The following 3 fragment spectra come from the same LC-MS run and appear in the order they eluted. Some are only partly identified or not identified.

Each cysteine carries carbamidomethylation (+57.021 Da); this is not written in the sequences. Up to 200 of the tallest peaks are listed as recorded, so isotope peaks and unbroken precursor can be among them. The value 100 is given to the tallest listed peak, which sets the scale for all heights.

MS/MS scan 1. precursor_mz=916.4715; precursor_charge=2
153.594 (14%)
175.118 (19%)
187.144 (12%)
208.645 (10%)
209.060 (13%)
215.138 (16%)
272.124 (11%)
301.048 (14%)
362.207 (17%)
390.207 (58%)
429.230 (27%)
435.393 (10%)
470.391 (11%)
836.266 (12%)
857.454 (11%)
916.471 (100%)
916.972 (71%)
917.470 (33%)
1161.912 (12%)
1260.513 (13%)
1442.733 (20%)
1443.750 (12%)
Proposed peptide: TLFLAWQDVRPDGGTR
Conf.: 90%
Not ruled out: -
Chemical formula: C82H126N24O24; Theoretical neutral mass: 1830.9377 Da; Error: -5.0 ppm; Share of listed intensity explained: 75%; From protein: HIRAN domain family (NITMOv2_1463, A0A0K2GAB7); Protein positions: 3-18; Species: Nitrospira moscoviensis
Peaks accounted for: y1 at 175.118; a2 at 187.144; b2 at 215.138; b3 at 362.207; y4 at 390.207; y8^2 at 429.230; y8 at 857.454; parent^2 at 916.471; parent^2 isotope at 916.972; parent^2 2nd isotope at 917.470; b12 at 1442.733

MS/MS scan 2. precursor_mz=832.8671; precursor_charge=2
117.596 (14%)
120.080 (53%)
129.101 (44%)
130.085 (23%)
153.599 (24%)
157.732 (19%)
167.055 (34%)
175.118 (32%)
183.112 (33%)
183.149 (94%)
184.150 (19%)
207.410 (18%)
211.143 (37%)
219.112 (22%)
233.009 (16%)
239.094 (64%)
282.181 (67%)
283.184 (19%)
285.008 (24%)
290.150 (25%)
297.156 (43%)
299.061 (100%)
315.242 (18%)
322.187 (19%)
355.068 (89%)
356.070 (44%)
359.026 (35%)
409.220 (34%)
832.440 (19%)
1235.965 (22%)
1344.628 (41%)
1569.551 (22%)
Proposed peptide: no reliable match

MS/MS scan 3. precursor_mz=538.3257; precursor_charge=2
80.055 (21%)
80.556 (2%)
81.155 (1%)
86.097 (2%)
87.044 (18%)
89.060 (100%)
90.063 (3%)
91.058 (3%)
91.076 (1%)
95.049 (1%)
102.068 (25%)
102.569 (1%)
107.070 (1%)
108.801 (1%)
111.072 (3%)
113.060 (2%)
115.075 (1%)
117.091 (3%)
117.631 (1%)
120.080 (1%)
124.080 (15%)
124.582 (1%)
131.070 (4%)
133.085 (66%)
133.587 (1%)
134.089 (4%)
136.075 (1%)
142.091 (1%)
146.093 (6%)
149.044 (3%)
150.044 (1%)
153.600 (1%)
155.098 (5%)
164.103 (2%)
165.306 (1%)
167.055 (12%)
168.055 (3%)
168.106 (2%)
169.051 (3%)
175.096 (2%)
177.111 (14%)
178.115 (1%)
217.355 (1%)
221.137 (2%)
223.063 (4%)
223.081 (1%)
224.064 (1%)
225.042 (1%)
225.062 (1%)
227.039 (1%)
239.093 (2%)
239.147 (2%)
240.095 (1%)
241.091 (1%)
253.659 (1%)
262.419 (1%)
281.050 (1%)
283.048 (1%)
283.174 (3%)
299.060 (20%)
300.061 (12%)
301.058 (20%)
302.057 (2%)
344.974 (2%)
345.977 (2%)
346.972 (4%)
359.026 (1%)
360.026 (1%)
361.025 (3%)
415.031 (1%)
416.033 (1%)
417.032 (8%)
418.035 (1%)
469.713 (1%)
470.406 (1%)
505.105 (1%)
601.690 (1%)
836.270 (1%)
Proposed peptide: unidentified

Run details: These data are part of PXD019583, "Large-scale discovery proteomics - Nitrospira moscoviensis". The analysed material came from Nitrospira moscoviensis. Soluble proteins: bead/sonication lysis, TCA precipitation, urea, DTT/IAM, trypsin, high pH RP fractionation (8 fractions). Membranes: French press, ultracentrifugation, DDM solubilisation, LysC/trypsin/chymotrypsin digests, Oasis HLB. Nano-LC DDA on Q Exactive Plus, duplicate injections. Sample details: run type: fraction series; strain: M-1; genome: NZ_CP011801.1; material: cells; medium: NOB mineral salts medium with nitrite; setting: membrane bioreactor, steady state; extract: soluble protein fraction, high pH reversed-phase fractionated; fraction: high pH fraction 7. The peptides come from proteins digested with trypsin.